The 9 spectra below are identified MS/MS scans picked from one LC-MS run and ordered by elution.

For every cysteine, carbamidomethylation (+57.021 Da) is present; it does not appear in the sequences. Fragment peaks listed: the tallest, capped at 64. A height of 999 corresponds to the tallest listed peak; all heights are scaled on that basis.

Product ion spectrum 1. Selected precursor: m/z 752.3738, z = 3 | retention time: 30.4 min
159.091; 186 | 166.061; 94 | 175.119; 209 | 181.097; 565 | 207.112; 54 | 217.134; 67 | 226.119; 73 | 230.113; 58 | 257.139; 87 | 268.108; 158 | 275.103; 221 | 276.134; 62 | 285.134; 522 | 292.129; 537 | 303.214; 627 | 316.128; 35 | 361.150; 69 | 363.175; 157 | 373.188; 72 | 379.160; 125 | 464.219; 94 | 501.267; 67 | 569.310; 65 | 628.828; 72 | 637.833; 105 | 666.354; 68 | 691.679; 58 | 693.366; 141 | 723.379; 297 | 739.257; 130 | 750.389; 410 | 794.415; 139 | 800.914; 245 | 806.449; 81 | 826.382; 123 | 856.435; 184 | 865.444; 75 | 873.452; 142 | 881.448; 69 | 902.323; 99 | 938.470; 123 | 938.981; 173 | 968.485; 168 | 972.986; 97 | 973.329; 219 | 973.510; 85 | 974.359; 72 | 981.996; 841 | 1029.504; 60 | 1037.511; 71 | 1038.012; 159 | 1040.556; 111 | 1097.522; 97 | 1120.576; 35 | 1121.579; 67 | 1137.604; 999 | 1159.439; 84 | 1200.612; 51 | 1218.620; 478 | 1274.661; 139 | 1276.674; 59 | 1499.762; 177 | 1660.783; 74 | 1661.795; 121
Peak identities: 1137.604 y(9) | 981.996 y(16)^2 | 303.214 y(2) | 292.129 b(2) | 750.389 y(12)^2 | 800.914 y(13)^2 | 275.103 b(2)-NH3 | 175.119 y(1) | 856.435 y(14)-NH3^2 | 1499.762 y(12) | 1038.012 y(17)-NH3^2+i | 363.175 internal-PQH | 693.366 y(5) | 1274.661 y(10) | 379.160 b(3) | 938.470 y(15)^2 | 1040.556 y(8) | 637.833 y(10)^2 | 972.986 y(16)-H2O^2 | 806.449 y(6) | 226.119 internal-PQ | 628.828 y(10)-H2O^2 | 1037.511 y(17)-NH3^2 | 361.150 b(3)-H2O | 1121.579 y(9)-NH3+i | 569.310 y(9)^2 | 276.134 internal-FQ | 230.113 internal-QT | 1120.576 y(9)-NH3
Suggested sequence: YQSFQTPQHPSFLFQDKR as its M+1 isotope
ID confidence: 90%
Modifications: none
Calculated monoisotopic mass: 2253.0967 Da
Protein match: Galectin-3-binding protein (LGALS3BP, Q08380)
Location: 458-475
Measured neutral mass: 2254.100 Da (M+1 peak)

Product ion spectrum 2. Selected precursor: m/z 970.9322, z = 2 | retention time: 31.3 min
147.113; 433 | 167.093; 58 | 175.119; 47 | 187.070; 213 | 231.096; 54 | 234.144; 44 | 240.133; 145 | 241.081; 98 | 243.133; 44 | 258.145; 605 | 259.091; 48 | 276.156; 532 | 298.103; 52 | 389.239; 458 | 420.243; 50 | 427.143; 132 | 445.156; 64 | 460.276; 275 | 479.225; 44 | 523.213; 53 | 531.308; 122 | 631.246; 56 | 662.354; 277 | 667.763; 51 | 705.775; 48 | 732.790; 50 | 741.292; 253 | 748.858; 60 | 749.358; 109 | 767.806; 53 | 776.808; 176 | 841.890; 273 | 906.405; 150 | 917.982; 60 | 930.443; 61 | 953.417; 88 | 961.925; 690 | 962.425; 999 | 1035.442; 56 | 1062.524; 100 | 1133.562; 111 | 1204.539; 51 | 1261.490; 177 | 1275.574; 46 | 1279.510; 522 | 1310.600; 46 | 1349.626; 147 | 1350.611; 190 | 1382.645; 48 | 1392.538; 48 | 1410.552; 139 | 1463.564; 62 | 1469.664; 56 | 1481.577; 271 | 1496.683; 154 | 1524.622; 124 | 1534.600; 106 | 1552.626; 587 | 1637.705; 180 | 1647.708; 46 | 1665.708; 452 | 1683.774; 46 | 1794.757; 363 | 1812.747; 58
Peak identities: 962.425 precursor-NH3^2 | 961.925 precursor-H2O^2 | 258.145 y(2)-H2O | 1552.626 b(14) | 276.156 y(2) | 1279.510 b(11) | 389.239 y(3) | 1665.708 b(15) | 147.113 y(1) | 1794.757 b(16) | 662.354 y(6) | 460.276 y(4) | 841.890 y(15)^2 | 1481.577 b(13) | 741.292 b(13)^2 | 187.070 internal-EG | 1637.705 a(15) | 1261.490 b(11)-H2O | 776.808 b(14)^2 | 1496.683 y(13) | 906.405 y(16)^2 | 1349.626 y(12) | 1410.552 b(12) | 427.143 b(4)-H2O | 1524.622 a(14) | 531.308 y(5) | 1133.562 y(10) | 1534.600 b(14)-H2O | 1062.524 y(9) | 241.081 b(2)-H2O | 445.156 b(4) | 1463.564 b(13)-H2O | 748.858 y(13)^2 | 631.246 b(11)-H2O^2 | 1035.442 b(9) | 231.096 a(2) | 767.806 b(14)-H2O^2 | 298.103 b(3)-H2O | 732.790 b(13)-NH3^2 | 705.775 b(12)^2 | 259.091 b(2) | 1392.538 b(12)-H2O | 1647.708 b(15)-H2O | 243.133 internal-LE
Suggested sequence: EEGEFSEAREDMAALEK
ID confidence: 99%
Modifications: none
Calculated monoisotopic mass: 1939.8469 Da
Measured neutral mass: 1939.850 Da

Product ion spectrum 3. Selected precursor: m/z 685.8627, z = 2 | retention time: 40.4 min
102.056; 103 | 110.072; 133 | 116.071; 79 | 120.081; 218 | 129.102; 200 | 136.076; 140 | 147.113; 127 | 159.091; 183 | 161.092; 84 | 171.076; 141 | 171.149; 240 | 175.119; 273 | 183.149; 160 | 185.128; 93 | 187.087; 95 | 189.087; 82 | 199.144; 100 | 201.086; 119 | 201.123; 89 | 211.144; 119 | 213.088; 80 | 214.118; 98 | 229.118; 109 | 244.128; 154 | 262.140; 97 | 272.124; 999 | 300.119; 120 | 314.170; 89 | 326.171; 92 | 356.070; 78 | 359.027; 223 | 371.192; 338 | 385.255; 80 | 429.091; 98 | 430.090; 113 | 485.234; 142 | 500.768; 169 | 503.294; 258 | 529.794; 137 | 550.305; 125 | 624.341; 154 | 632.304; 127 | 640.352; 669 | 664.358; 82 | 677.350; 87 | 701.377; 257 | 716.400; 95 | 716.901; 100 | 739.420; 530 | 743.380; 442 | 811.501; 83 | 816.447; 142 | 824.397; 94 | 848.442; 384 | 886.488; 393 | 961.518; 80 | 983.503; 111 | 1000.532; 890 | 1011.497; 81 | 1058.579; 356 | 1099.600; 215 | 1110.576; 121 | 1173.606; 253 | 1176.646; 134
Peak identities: 272.124 b(2) | 1000.532 y(8) | 640.352 y(5) | 739.420 y(6) | 886.488 y(7) | 371.192 b(3) | 175.119 y(1) | 503.294 y(4) | 120.081 imm(F) | 1099.600 y(9) | 500.768 y(8)^2 | 244.128 a(2) | 485.234 b(4) | 110.072 imm(H) | 632.304 b(5) | 550.305 y(9)^2 | 983.503 y(8)-NH3 | 214.118 internal-VN | 677.350 precursor-NH3^2
Suggested sequence: [Carbamyl]-DIVNFVHTNLR
ID confidence: 99%
Modifications: carbamylation on the N-terminus
Calculated monoisotopic mass: 1369.7102 Da
Protein match: Large ribosomal subunit protein uL4 (RPL4, P36578)
Location: 35-45
Measured neutral mass: 1369.711 Da

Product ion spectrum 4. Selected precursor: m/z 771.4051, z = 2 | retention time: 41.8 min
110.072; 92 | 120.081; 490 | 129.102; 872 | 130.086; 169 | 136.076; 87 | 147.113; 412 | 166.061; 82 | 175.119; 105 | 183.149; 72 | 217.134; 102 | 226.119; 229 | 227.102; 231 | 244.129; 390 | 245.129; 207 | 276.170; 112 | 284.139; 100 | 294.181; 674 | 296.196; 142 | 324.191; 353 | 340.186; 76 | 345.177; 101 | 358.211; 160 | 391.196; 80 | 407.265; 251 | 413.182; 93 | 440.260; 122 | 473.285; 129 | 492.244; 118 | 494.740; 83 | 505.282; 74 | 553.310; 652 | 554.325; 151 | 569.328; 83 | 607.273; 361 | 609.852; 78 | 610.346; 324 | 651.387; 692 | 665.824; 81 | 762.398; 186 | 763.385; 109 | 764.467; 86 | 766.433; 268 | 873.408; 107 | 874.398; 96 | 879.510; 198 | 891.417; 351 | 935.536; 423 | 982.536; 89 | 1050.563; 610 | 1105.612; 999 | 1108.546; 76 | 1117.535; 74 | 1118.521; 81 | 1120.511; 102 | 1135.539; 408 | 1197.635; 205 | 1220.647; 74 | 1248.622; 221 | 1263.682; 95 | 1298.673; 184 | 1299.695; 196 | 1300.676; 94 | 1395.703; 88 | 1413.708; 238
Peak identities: 129.102 y(1)-H2O | 651.387 y(5) | 294.181 y(2) | 1050.563 y(9) | 120.081 imm(F) | 935.536 y(8) | 147.113 y(1) | 1135.539 b(10) | 244.129 b(2) | 607.273 b(5) | 891.417 b(8) | 407.265 y(3) | 1413.708 y(12) | 227.102 b(2)-NH3 | 226.119 b(2)-H2O | 1248.622 b(11) | 245.129 internal-PF | 1197.635 y(10) | 762.398 precursor-H2O^2 | 1298.673 y(11) | 130.086 y(1)-NH3 | 358.211 internal-LPF | 492.244 b(4) | 276.170 y(2)-H2O | 873.408 b(8)-H2O | 217.134 internal-PF-CO | 345.177 b(3) | 874.398 b(8)-NH3 | 1395.703 b(12) | 764.467 y(6) | 494.740 b(9)^2 | 1118.521 b(10)-NH3 | 505.282 internal-PFLF | 1117.535 b(10)-H2O
Suggested sequence: KDTFN[Deamidated]GNLPFLFK
ID confidence: 99%
Modifications: deamidation on N5
Calculated monoisotopic mass: 1540.7926 Da
Protein match: Mannose-6-phosphate isomerase (MPI, P34949)
Location: 87-99
Measured neutral mass: 1540.796 Da

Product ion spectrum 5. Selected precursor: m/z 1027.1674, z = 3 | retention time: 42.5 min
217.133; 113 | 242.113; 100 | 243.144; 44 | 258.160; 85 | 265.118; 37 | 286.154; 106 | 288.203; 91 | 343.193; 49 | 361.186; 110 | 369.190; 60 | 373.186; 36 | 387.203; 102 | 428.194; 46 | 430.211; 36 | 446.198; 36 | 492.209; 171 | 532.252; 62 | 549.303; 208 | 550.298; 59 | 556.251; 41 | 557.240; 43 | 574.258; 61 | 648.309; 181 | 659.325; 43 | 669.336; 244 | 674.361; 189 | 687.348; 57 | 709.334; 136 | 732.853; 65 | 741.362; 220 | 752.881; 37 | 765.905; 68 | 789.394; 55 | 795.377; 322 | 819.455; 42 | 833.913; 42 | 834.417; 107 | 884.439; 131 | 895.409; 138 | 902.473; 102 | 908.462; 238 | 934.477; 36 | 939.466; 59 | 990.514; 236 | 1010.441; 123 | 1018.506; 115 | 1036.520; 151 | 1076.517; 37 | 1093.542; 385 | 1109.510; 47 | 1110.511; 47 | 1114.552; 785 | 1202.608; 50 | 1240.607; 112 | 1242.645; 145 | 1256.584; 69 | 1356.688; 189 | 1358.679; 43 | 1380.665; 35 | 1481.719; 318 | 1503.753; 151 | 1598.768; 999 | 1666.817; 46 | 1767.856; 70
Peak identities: 1093.542 y(9) | 795.377 y(6) | 1481.719 y(13) | 669.336 y(11)^2 | 908.462 y(7) | 741.362 y(13)^2 | 648.309 y(5) | 492.209 y(4) | 1036.520 y(8) | 1018.506 y(8)-H2O | 1240.607 y(10) | 242.113 internal-SGP | 1256.584 b(12) | 732.853 y(13)-NH3^2 | 369.190 internal-RPD | 1076.517 y(9)-NH3 | 430.211 internal-PFGQ
Suggested sequence: [Carbamyl]-AALVDLEPGTMDSVRSGPFGQLFRPDNF
ID confidence: 90%
Modifications: carbamylation on the N-terminus
Calculated monoisotopic mass: 3078.4869 Da
Protein match: Tubulin beta-6 chain (TUBB6, Q9BUF5)
Location: 63-90
Measured neutral mass: 3078.480 Da
Probably mixed in: WVTYFNKPDIDAWELR (2+, m/z 1027.01): 286.154 b(2) | 288.203 y(2) | 387.203 b(3) | 674.361 y(5) | 789.394 y(6) | 902.473 y(7) | 939.466 b(7) | 1114.552 y(9) | 1242.645 y(10) | 1356.688 y(11) | 1503.753 y(12) | 1666.817 y(13)

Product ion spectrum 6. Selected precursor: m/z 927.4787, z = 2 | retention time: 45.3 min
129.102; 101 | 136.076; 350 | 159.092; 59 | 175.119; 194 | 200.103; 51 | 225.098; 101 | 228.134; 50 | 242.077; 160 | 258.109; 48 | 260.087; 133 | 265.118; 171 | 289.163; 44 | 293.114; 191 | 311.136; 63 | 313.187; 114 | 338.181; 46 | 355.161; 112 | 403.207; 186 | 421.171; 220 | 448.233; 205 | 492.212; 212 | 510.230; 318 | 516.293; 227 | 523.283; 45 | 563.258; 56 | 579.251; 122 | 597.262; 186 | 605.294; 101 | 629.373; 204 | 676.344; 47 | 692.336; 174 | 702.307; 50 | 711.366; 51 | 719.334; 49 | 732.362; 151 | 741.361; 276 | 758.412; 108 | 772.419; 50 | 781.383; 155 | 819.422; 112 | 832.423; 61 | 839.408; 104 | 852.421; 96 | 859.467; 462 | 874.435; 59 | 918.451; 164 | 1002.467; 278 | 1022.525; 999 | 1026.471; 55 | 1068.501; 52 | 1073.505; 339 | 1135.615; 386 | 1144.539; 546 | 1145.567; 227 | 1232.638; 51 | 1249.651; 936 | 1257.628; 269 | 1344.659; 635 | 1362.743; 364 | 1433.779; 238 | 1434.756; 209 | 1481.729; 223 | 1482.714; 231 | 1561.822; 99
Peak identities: 1022.525 y(8) | 1249.651 y(10) | 859.467 y(7) | 1135.615 y(9) | 1362.743 y(11) | 136.076 imm(Y) | 1433.779 y(12) | 516.293 y(4) | 421.171 b(3) | 492.212 b(4) | 629.373 y(5) | 175.119 y(1) | 293.114 b(2) | 403.207 y(3) | 265.118 a(2) | 313.187 internal-QAL | 758.412 y(6) | 605.294 b(5) | 1561.822 y(13) | 832.423 b(7) | 200.103 internal-QA | 1232.638 y(10)-NH3 | 228.134 internal-LN | 702.307 b(6)-NH3 | 772.419 y(13)-H2O^2 | 719.334 b(6) | 258.109 internal-EQ | 289.163 y(2)
Suggested sequence: YEQALNLYTELLNNR
ID confidence: 90%
Modifications: none
Calculated monoisotopic mass: 1852.9319 Da
Protein match: Small ribosomal subunit protein mS39 (PTCD3, Q96EY7)
Location: 272-286
Measured neutral mass: 1852.943 Da

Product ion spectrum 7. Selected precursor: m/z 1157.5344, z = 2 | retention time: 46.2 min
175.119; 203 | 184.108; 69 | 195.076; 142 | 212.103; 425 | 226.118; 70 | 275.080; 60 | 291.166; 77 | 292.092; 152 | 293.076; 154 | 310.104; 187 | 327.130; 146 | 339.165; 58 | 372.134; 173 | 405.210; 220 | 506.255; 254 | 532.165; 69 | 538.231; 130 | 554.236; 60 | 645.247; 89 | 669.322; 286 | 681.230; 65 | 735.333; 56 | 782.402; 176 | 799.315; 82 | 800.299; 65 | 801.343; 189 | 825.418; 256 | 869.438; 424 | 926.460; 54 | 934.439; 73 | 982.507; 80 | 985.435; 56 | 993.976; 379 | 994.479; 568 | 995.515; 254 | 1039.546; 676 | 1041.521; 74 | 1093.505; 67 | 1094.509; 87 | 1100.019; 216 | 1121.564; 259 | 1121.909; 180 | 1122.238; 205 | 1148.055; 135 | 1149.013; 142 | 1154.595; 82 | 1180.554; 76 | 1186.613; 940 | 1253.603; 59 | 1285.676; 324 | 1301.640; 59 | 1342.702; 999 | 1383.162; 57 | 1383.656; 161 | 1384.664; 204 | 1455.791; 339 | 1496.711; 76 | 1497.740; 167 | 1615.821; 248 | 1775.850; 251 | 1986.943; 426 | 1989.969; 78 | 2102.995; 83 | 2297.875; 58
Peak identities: 1342.702 y(12) | 1186.613 y(10) | 1039.546 y(9) | 994.479 y(17)^2+i | 1986.943 y(17) | 212.103 b(2) | 869.438 y(7) | 993.976 y(17)^2 | 1455.791 y(13) | 1285.676 y(11) | 669.322 y(5) | 506.255 y(4) | 1775.850 y(15) | 1615.821 y(14) | 405.210 y(3) | 1100.019 y(19)^2 | 175.119 y(1) | 310.104 b(3)-NH3 | 782.402 y(6) | 372.134 internal-PNC | 327.130 b(3) | 195.076 b(2)-NH3 | 538.231 b(5) | 645.247 internal-PNCCL | 532.165 internal-PNCC | 184.108 a(2) | 681.230 b(6)-NH3 | 275.080 internal-NC
Suggested sequence: NPDPNCCLGVFGLSLYTTER as its M+1 isotope
ID confidence: 90%
Modifications: only the fixed ones
Calculated monoisotopic mass: 2312.0566 Da
Protein match: Transformer-2 protein homolog beta (TRA2B, P62995)
Location: 113-132
Measured neutral mass: 2313.054 Da (M+1 peak)

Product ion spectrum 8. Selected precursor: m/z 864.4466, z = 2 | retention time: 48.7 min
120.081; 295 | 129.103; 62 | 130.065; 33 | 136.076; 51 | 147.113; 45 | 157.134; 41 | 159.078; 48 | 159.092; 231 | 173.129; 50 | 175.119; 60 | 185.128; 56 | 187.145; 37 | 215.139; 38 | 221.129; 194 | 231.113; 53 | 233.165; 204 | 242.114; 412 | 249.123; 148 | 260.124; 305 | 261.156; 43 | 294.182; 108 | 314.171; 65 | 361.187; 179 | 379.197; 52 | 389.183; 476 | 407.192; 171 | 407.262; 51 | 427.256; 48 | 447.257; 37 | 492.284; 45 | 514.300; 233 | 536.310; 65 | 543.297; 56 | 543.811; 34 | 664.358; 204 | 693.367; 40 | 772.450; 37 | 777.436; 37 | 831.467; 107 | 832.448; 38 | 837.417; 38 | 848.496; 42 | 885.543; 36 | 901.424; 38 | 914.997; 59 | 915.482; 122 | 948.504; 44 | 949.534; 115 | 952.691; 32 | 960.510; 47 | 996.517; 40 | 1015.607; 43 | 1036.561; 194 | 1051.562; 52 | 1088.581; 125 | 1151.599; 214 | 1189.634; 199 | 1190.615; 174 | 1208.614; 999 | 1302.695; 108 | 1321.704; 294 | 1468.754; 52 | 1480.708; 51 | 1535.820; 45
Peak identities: 1208.614 y(11) | 389.183 b(4)-H2O | 242.114 b(3)-H2O | 260.124 b(3) | 120.081 imm(F) | 1321.704 y(12) | 1151.599 y(10) | 664.358 y(5) | 1036.561 y(9) | 221.129 internal-TF-CO | 1190.615 y(11)-H2O | 407.192 b(4) | 249.123 internal-TF | 949.534 y(8) | 294.182 y(2) | 831.467 y(7)-NH3 | 536.310 y(4) | 129.103 y(1)-H2O | 185.128 internal-AI | 231.113 internal-TF-H2O | 379.197 a(4) | 1468.754 y(13) | 407.262 y(3) | 159.078 b(2) | 147.113 y(1) | 848.496 y(7) | 157.134 internal-AI-CO | 777.436 y(6)
Suggested sequence: SATFIGN[Deamidated]STAIQELFK
ID confidence: 99%
Modifications: deamidation on N7
Calculated monoisotopic mass: 1726.8778 Da
Measured neutral mass: 1726.879 Da

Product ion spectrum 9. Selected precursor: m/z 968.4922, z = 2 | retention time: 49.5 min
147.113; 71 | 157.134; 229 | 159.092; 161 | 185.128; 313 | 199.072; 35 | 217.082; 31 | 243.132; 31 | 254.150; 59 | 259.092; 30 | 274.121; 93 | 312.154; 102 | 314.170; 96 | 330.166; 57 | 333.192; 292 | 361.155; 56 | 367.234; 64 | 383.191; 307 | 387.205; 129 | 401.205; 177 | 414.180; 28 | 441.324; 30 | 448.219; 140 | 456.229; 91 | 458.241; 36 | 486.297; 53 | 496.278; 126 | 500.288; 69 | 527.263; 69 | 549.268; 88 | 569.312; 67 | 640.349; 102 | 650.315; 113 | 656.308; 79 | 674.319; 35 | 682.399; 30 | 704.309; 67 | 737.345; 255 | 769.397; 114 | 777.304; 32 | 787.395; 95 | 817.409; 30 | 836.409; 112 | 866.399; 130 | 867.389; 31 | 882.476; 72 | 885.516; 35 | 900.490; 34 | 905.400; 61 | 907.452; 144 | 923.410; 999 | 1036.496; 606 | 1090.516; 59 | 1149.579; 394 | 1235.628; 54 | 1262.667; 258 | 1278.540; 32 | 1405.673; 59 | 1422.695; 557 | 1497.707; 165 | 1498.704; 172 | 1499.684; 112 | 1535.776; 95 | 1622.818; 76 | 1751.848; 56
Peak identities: 923.410 y(8) | 1036.496 y(9) | 1422.695 y(12) | 1149.579 y(10) | 185.128 b(2) | 383.191 b(4)-H2O | 333.192 y(2) | 1262.667 y(11) | 737.345 y(6) | 157.134 a(2) | 401.205 b(4) | 159.092 imm(W) | 448.219 y(3) | 866.399 y(7) | 387.205 internal-ICL | 496.278 b(5)-H2O | 769.397 b(7)-H2O | 650.315 y(5) | 312.154 internal-LES-H2O | 314.170 b(3) | 787.395 b(7) | 1535.776 y(13) | 274.121 internal-IC | 549.268 y(4) | 656.308 b(6)-H2O | 1622.818 y(14) | 882.476 b(8)-H2O | 147.113 y(1) | 500.288 internal-ICLL | 905.400 y(8)-H2O | 1405.673 y(12)-NH3 | 330.166 internal-LES | 361.155 internal-SIC | 1751.848 y(15) | 674.319 b(6) | 199.072 internal-ES-H2O | 900.490 b(8) | 243.132 internal-LE | 217.082 internal-ES
Suggested sequence: ALESICLLLGESTTDWK
ID confidence: 99%
Modifications: only the fixed ones
Calculated monoisotopic mass: 1934.9659 Da
Protein match: Cytoplasmic dynein 1 heavy chain 1 (DYNC1H1, Q14204)
Location: 3320-3336
Measured neutral mass: 1934.970 Da

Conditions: The sample under study is from Homo sapiens. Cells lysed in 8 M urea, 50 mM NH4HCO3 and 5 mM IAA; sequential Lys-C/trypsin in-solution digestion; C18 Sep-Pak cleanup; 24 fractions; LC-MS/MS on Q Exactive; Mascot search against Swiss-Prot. Conditions of this sample: run type: fraction series; strain: Hep3B; material: cells; health: hepatocellular carcinoma; method: Q Exactive, data-dependent LC-MS/MS; fraction: fraction 14. The experiment used HCD for fragmentation.